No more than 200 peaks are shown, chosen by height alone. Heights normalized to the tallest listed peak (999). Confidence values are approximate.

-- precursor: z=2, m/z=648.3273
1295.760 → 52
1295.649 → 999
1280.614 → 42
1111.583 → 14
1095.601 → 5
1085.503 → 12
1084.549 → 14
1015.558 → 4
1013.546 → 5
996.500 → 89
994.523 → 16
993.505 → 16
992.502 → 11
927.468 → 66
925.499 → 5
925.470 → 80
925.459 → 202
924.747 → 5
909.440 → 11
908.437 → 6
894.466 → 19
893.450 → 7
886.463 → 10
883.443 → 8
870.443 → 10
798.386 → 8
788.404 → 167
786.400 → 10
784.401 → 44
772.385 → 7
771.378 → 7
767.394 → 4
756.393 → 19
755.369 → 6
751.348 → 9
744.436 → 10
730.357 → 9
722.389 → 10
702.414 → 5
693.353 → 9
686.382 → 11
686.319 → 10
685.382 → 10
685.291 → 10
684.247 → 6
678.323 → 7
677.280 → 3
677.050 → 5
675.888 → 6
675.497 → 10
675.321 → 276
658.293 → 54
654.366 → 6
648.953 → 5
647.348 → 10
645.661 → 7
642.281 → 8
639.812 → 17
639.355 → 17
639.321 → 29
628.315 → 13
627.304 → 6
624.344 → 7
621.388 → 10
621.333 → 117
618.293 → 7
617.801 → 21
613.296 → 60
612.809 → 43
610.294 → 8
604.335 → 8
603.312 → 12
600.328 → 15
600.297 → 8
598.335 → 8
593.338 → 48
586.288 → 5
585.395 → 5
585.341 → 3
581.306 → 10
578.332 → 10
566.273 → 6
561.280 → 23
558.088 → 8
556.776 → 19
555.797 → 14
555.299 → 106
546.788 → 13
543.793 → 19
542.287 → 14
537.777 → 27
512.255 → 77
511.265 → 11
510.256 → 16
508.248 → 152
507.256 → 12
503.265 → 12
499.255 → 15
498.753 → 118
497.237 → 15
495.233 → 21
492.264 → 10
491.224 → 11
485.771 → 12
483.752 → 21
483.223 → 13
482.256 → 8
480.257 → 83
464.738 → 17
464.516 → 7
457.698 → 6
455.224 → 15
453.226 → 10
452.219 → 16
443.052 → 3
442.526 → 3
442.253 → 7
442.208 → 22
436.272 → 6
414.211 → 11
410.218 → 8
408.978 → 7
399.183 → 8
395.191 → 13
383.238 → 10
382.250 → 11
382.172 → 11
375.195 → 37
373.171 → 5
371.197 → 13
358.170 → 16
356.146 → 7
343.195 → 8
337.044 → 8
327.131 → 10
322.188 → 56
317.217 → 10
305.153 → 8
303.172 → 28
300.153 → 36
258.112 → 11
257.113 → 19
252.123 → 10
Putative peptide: ADLAHIYHAER [99%]
Modified residues: none
Precursor mass error: -1.4 ppm
Matched intensity: 68%
Bonds covered: 10 of 10
Source protein: Guanylate kinase (gmk, Q9A7N9)
Taxon: Caulobacter vibrioides
Neutral mass: 1294.640 Da
Cleavage: one end was not made by the enzyme
Order not fixed by the main ion series: none
Assignments: precursor 1295.649, y5 675.321, y7 925.459, y6 788.404, b5 508.248, y8++ 498.753, b6 621.333, y9++ 555.299, y8 996.500, a5 480.257, y4 512.255, LAH internal 322.188, y5-NH3 658.293, a6 593.338, b7 784.401, y10++ 612.809, y3 375.195, b3 300.153, precursor-H2O++ 639.321, b10++ 561.280, y4-NH3 495.233, precursor-NH3++ 639.812, b8-H2O++ 452.219, y3-NH3 358.170, y8++ 13C 499.255, y9++ 13C 555.797, y9-NH3++ 546.788, b4 371.197, HIY internal 414.211, b9 992.502, a4 343.195, y6-NH3 771.378, y6-NH3 13C 772.385, y7-NH3 908.437

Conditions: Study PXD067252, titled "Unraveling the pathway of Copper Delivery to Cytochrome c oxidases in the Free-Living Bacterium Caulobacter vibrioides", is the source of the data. This sample is of Caulobacter vibrioides NA1000 origin. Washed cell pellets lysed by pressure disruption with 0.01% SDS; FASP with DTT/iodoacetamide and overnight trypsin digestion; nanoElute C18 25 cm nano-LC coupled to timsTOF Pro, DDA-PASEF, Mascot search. Conditions of this sample: strain: NA1000; material: whole cells. enzyme=trypsin. Acquired on timsTOF Pro.